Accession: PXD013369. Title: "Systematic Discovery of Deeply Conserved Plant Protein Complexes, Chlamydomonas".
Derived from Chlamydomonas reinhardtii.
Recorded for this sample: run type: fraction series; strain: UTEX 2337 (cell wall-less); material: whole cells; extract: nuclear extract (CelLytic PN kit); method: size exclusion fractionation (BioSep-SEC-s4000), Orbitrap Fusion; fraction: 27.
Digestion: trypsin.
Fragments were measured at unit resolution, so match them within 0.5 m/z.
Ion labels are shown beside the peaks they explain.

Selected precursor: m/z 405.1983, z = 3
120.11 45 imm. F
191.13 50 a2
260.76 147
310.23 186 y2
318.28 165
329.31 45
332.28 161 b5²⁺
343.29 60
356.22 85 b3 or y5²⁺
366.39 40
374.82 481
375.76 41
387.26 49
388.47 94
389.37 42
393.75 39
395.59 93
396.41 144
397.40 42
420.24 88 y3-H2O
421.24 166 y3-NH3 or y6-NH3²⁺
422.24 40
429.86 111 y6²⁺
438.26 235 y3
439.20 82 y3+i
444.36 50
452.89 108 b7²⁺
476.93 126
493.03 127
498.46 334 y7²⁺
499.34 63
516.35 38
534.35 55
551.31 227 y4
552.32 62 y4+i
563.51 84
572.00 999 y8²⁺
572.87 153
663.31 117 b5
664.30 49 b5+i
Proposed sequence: AFHFC[+57.0215]LQYK
Confidence: 99%
PTMs: carbamidomethylation on C5
Chemical formula: C58H80N14O13S
Monoisotopic mass: 1212.5750 Da
Share of listed intensity explained: 58%
Bonds covered: 6 of 8
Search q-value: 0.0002
From protein: Eukaryotic translation initiation factor 3 subunit A (CHLRE_13g564250v5, A0A2K3CZ51)
Neutral mass: 1212.573 Da
Residues the ladder does not order: F4-C5, Y8-K9